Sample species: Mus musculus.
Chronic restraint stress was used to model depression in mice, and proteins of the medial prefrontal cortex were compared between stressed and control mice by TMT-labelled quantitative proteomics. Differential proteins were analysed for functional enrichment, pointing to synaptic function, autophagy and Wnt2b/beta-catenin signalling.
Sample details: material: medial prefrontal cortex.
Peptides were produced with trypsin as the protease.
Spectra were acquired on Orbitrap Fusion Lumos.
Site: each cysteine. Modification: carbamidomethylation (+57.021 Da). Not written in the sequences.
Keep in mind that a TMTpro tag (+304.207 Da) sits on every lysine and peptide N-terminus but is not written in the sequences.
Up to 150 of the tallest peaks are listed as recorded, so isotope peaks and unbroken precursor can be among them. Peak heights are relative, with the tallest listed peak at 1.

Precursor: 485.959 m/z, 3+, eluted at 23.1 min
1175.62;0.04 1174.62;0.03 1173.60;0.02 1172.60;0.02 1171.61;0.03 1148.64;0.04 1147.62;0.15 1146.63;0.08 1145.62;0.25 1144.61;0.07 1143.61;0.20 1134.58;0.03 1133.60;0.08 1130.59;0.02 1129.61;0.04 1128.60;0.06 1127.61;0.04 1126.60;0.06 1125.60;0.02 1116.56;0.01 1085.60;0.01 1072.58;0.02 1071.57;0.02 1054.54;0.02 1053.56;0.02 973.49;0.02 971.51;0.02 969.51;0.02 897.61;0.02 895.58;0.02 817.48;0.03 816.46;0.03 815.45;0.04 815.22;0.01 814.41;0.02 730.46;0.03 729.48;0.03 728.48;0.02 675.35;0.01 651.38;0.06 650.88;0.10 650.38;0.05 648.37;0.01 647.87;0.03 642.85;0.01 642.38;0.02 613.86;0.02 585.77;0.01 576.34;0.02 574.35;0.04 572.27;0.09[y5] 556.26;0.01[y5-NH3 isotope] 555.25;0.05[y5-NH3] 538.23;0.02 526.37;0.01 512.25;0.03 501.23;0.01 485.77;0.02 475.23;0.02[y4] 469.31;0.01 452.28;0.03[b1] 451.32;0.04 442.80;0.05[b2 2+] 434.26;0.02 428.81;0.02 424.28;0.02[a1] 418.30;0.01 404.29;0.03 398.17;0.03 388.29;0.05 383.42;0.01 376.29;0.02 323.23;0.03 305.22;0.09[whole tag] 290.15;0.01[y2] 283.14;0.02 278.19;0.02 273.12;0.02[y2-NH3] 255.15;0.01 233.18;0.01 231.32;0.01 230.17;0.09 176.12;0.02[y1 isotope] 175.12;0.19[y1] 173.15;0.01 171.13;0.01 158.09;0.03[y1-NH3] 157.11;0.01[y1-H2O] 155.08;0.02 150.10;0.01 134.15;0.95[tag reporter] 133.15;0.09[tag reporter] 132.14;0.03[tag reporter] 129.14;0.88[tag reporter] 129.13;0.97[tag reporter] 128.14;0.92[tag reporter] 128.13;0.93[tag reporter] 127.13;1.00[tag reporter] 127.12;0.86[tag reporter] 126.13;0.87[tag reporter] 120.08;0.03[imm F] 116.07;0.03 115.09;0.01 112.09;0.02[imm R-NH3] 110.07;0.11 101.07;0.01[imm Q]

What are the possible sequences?
FKPGQDR
Match confidence: 95%